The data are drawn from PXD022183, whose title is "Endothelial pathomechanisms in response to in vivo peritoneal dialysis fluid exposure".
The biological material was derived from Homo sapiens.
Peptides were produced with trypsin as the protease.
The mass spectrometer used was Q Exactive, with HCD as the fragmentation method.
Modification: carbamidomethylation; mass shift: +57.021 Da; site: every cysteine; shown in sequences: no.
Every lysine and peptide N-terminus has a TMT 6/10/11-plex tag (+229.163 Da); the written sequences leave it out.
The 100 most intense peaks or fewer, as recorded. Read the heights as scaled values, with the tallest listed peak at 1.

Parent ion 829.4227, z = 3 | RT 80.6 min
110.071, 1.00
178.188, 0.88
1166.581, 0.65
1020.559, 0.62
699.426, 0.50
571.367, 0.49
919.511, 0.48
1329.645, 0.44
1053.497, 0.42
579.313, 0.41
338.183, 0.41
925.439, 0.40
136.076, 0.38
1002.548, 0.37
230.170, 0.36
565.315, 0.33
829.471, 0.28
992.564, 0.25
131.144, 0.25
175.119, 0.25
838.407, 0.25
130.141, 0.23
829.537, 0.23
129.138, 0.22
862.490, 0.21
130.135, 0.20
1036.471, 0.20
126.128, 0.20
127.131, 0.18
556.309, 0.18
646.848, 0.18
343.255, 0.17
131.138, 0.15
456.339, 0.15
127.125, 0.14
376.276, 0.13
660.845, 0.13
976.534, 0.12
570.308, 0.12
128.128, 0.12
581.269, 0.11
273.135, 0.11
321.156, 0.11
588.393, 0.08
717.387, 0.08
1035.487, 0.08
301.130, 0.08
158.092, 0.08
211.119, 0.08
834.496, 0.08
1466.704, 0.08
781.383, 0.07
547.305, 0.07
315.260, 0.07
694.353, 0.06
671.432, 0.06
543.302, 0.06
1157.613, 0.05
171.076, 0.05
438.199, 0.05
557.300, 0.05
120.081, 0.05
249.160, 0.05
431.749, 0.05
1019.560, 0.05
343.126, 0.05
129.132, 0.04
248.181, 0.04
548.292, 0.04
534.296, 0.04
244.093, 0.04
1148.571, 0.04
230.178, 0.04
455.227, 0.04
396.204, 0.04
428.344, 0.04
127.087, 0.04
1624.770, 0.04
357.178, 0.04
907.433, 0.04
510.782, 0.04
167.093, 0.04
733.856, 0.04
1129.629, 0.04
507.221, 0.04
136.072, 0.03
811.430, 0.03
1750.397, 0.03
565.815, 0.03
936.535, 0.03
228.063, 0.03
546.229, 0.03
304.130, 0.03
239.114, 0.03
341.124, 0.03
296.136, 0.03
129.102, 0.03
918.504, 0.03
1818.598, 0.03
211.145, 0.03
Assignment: LIDQYGTHYLQSGSLGGEYR
Assignment confidence: near certain, 99%
Also possible: none in contention
Modifications: only the fixed ones; Elemental formula: C108[13C]4H169N28[15N]O35; Monoisotopic mass: 2485.2440 Da; Precursor mass error: +0.9 ppm; Share of listed intensity explained: 76%; Bonds covered: 17 of 19; Precursor neutral mass: 2485.246 Da
Ion assignments: 175.12 = y1 +R | 338.18 = y2 +Y | 581.27 = y5 +GGE | 694.35 = y6 +L | 781.38 = y7 +S | 838.41 = y8 +G | 925.44 = y9 +S | 1053.50 = y10 +Q | 1166.58 = y11 +L | 1329.65 = y12 +Y | 1466.70 = y13 +H | 733.86 = y13++ | 1624.77 = y15 +GT | 343.26 = b1 +L | 456.34 = b2 +I | 571.37 = b3 +D | 699.43 = b4 +Q | 862.49 = b5 +Y | 919.51 = b6 +G | 1020.56 = b7 +T | 1157.61 = b8 +H | 579.31 = b8++ | 660.85 = b9++ +Y | 717.39 = b10++ +L | 158.09 = y1-NH3 | 321.16 = y2-NH3 | 507.22 = y4-NH3 | 907.43 = y9-H2O | 1035.49 = y10-H2O | 1036.47 = y10-NH3 | 1148.57 = y11-H2O | 1002.55 = b7-H2O | 570.31 = b8-H2O++ | 315.26 = a1 | 428.34 = a2 | 671.43 = a4 | 834.50 = a5 | 992.56 = a7 | 1129.63 = a8 | 211.12 = int(TH-CO) | 239.11 = int(TH) | 244.09 = int(DQ) | 273.14 = int(HY-CO) | 296.14 = int(GTH) | 301.13 = int(HY) | 357.18 = int(IDQ) | 110.07 = imm. H | 136.08 = imm. Y | 230.17 = intact tag | 126.13 = reporter | 127.13 = reporter | 127.13 = reporter | 128.13 = reporter | 129.13 = reporter | 129.14 = reporter | 130.14 = reporter | 130.14 = reporter | 131.14 = reporter | 131.14 = reporter